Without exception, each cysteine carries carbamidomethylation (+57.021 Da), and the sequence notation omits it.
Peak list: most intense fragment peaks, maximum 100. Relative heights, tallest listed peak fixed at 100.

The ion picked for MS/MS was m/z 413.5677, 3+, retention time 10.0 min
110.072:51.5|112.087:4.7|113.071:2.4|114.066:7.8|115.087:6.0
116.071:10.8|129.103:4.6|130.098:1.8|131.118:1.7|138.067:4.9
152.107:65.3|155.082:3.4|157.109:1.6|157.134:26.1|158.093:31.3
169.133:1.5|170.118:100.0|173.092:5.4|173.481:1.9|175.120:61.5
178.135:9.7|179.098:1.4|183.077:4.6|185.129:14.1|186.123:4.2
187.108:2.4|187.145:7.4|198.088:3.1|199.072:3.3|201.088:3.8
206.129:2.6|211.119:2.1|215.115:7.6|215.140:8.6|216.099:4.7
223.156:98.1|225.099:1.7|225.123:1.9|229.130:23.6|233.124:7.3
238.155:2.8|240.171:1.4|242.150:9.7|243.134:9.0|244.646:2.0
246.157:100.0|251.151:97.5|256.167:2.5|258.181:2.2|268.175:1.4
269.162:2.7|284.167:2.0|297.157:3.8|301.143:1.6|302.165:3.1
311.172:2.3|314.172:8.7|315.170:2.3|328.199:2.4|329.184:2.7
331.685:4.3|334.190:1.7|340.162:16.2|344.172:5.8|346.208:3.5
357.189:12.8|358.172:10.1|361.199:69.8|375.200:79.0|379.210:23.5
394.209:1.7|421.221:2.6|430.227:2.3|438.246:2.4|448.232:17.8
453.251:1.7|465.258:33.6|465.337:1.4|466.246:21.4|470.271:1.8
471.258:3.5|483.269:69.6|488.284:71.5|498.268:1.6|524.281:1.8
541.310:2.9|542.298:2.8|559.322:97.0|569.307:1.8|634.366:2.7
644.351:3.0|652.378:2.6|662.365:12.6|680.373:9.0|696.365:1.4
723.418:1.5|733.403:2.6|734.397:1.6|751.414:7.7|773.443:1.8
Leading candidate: HIQSK[+86.0368]AIEAR 90%
Modifications: hydroxyisobutyrylation on K5; Chemical formula: C53H91N17O17; Precursor mass error: +2.7 ppm; Cleavages seen: 8 of 9; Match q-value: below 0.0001; Species: Mus musculus
What each peak is:
175.120	y1
246.157	y2
375.200	y3
488.284	y4
244.646	y4²⁺
559.322	y5
251.151	b2
379.210	b3
466.246	b4
680.373	b5
751.414	b6
157.109	y1-H2O
158.093	y1-NH3
229.130	y2-NH3
357.189	y3-H2O
358.172	y3-NH3
179.098	y3-H2O²⁺
470.271	y4-H2O
471.258	y4-NH3
541.310	y5-H2O
542.298	y5-NH3
361.199	b3-H2O
448.232	b4-H2O
662.365	b5-H2O
331.685	b5-H2O²⁺
733.403	b6-H2O
524.281	b9-NH3²⁺
223.156	a2
438.246	a4
652.378	a5
723.418	a6
157.134	int(AI-CO)
173.092	int(EA-CO)
183.077	int(EA-H2O)
185.129	int(AI)
198.088	int(QS-H2O)
201.088	int(EA)
215.140	int(IE-CO)
216.099	int(QS)
225.123	int(IE-H2O)
242.150	int(IQ)
243.134	int(IE)
311.172	int(IQS-H2O)
314.172	int(AIE)
329.184	int(IQS)
110.072	Imm-H
112.087	Imm-R-NH3

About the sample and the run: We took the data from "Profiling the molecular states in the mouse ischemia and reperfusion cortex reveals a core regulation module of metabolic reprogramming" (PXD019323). Sample from Mus musculus. The peptides result from digestion with trypsin. Tandem mass spectra were obtained on Q Exactive Plus by means of HCD fragmentation.